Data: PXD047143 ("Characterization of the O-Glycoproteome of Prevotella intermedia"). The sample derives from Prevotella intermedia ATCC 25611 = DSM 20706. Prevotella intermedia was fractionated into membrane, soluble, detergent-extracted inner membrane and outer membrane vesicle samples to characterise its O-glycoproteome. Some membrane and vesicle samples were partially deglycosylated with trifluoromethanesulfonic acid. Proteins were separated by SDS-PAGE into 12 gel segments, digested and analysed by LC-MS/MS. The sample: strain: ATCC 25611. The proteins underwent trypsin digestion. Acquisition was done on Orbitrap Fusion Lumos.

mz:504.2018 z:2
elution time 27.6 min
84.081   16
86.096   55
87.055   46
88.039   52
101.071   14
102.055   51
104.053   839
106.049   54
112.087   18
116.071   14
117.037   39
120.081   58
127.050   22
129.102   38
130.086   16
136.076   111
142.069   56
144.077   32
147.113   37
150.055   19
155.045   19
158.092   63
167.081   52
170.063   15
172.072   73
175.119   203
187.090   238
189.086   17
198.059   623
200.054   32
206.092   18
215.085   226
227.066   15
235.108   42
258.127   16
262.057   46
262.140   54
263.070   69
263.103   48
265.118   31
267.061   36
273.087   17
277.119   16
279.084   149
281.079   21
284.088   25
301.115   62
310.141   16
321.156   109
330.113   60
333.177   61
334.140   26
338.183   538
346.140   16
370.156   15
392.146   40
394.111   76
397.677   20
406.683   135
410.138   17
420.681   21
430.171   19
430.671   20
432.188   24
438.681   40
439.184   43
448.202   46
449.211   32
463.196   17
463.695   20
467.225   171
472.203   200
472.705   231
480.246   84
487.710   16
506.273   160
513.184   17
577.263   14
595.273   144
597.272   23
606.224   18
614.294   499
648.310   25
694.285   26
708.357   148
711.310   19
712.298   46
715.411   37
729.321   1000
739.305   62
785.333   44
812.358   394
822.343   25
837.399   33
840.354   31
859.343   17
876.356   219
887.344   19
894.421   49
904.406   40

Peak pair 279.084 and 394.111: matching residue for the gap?
Measured gap 115.027 versus residue mass 115.027: a match to aspartate (D).

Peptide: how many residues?
7 residues long.

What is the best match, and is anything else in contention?
MM[Oxidation]DFEYR
Estimated confidence: confident
Other possibilities: none

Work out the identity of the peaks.
* 88.039 = imm D
* 102.055 = imm E
* 104.053 = imm M
* 112.087 = imm R-NH3
* 120.081 = imm F
* 136.076 = imm Y
* 158.092 = y1-NH3
* 175.119 = y1
* 215.085 = b2-CH4SO
* 235.108 = int DF-CO
* 263.070 = int M[Oxidation]D
* 263.103 = int DF
* 277.119 = int FE
* 279.084 = b2
* 321.156 = y2-NH3
* 330.113 = b3-CH4SO
* 338.183 = y2
* 392.146 = int DFE
* 394.111 = b3
* 406.683 = y6-CH4SO++
* 410.138 = int M[Oxidation]DF
* 430.171 = y6-NH3++
* 430.671 = y6-NH3++ iso1
* 438.681 = y6++
* 439.184 = y6++ iso1
* 449.211 = y3-H2O
* 467.225 = y3
* 472.203 = parent-CH4SO++
* 472.705 = parent-CH4SO++ iso1
* 597.272 = y4-NH3
* 606.224 = b5-CH4SO
* 614.294 = y4
* 711.310 = y5-H2O
* 712.298 = y5-NH3
* 729.321 = y5
* 812.358 = y6-CH4SO
* 876.356 = y6

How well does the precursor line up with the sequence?
The m/z calculates to 504.2017, so the error is +0.2 ppm.

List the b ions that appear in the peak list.
b2 and b3.

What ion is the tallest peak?
m/z: 729.321 | Ion: y5 | Description: the last 5 residues (DFEYR), charge 1+